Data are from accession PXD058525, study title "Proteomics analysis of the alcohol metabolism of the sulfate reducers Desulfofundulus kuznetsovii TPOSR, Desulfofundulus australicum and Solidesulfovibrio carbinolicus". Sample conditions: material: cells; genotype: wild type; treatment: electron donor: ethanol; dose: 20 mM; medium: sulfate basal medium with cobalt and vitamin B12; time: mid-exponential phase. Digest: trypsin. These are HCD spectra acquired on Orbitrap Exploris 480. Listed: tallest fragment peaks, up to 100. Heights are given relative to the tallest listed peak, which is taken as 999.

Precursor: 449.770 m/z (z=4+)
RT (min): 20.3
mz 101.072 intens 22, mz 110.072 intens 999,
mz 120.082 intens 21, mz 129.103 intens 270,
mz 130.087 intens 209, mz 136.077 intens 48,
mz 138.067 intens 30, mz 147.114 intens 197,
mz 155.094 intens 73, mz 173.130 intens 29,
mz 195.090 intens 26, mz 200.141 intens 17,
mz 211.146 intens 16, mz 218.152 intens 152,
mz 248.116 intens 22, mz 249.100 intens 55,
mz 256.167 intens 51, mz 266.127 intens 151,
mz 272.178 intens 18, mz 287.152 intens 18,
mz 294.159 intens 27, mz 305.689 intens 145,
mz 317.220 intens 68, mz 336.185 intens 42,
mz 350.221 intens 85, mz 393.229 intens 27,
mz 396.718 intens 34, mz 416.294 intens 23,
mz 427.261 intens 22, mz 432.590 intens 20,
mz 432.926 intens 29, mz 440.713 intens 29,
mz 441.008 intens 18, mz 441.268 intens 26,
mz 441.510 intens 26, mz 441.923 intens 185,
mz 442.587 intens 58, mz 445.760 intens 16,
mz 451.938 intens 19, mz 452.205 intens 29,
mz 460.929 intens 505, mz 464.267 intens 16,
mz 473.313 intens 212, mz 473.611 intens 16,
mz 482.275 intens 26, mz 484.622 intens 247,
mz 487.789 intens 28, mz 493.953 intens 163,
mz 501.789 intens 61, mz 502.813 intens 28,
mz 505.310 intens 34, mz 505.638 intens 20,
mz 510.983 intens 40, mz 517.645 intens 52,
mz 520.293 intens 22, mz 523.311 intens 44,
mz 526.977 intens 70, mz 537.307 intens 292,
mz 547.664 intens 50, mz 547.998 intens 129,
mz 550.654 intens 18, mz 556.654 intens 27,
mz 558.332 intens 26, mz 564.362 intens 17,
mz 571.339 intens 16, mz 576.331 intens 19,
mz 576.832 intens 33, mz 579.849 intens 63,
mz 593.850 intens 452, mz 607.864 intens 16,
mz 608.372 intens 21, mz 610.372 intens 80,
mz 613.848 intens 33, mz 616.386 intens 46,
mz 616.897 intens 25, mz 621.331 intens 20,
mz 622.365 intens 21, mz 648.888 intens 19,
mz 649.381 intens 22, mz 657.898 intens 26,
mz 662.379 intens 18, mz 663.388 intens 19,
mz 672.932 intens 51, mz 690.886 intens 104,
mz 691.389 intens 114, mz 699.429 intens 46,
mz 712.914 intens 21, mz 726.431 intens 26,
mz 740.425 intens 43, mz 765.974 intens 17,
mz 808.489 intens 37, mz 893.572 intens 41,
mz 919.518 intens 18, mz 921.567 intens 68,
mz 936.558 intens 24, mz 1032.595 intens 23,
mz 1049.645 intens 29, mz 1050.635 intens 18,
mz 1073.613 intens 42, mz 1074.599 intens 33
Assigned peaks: {"immonium Q": 101.072, "immonium H": 110.072, "y1-18": 129.103, "y1-17": 130.087, "y1": 147.114, "internal-HG": 195.090, "y2-18": 200.141, "internal-PL": 211.146, "y2": 218.152, "b2-18": 248.116, "b2-17": 249.100, "internal-GVV": 256.167, "b2": 266.127, "internal-HGV": 294.159, "y6^2": 305.689, "y3": 317.220, "internal-HGVV": 393.229, "b6^2": 396.718, "y4": 416.294, "b11^3": 441.923, "b3": 452.205, "b12^3": 460.929, "y5": 473.313, "b13^3": 493.953, "b8^2": 501.789, "y14^3": 510.983, "b14^3": 526.977, "b9^2": 537.307, "b15^3": 550.654, "b10^2": 593.850, "y6": 610.372, "y12^2": 616.386, "b11^2": 662.379, "y13^2": 672.932, "b12^2": 690.886, "b12^2 13C": 691.389, "b13^2": 740.425, "y14^2": 765.974, "b9": 1073.613}
Peptide matches:
  HQWLARPLALHGVVAK - very high
PTMs: none | Chemical formula: C84H134N26O18 | Cleavages seen: 12 of 15 | Stretches of unproven order: H1-Q2, A5-R6, P7-L8